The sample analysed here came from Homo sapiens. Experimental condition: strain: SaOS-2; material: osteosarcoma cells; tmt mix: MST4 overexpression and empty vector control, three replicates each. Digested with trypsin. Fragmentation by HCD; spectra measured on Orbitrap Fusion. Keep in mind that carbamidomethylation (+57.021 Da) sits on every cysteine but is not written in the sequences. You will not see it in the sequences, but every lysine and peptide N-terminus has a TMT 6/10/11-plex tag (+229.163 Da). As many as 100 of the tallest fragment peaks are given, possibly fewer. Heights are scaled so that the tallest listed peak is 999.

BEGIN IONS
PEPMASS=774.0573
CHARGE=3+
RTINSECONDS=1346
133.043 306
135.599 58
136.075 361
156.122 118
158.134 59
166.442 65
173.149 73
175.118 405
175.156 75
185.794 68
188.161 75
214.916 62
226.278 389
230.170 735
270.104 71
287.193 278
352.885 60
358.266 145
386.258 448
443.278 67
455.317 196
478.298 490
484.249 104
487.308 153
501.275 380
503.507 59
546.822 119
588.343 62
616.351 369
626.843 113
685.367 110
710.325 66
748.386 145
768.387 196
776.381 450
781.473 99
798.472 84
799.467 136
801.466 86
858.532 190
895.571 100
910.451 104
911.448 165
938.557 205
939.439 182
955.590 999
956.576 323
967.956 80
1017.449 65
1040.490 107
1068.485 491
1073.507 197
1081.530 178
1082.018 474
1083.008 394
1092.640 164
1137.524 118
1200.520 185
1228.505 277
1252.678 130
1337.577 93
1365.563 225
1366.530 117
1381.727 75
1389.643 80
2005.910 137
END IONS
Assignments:
* 175.118 = y1
* 501.275 = y4
* 858.532 = y5
* 955.590 = y6
* 478.298 = y6++
* 1092.640 = y7
* 546.822 = y7++
* 1252.678 = y8
* 626.843 = y8++
* 1381.727 = y9
* 967.956 = y13++
* 287.193 = b1
* 386.258 = b2
* 487.308 = b3
* 616.351 = b4
* 776.381 = b5
* 939.439 = b6
* 1068.485 = b7
* 1228.505 = b8
* 1365.563 = b9
* 910.451 = b11++
* 1073.507 = b14++
* 484.249 = y4-NH3
* 938.557 = y6-NH3
* 358.266 = a2
* 748.386 = a5
* 911.448 = a6
* 1040.490 = a7
* 1200.520 = a8
* 1337.577 = a9
* 768.387 = prec-NH3+++
* 455.317 = int PK
* 781.473 = int PKPTQ
* 133.043 = imm C(cam)
* 136.075 = imm Y
* 230.170 = tag ion
Possible peptides:
#1 GVTECYECHPKPTQR: firm
Calculated monoisotopic mass: 2319.1506 Da; Bond coverage: 12 of 14; From protein: SUMO-activating enzyme subunit 2 (UBA2, Q9UBT2); Protein's organism: Homo sapiens; Residues whose order the peaks leave open: P12-Q14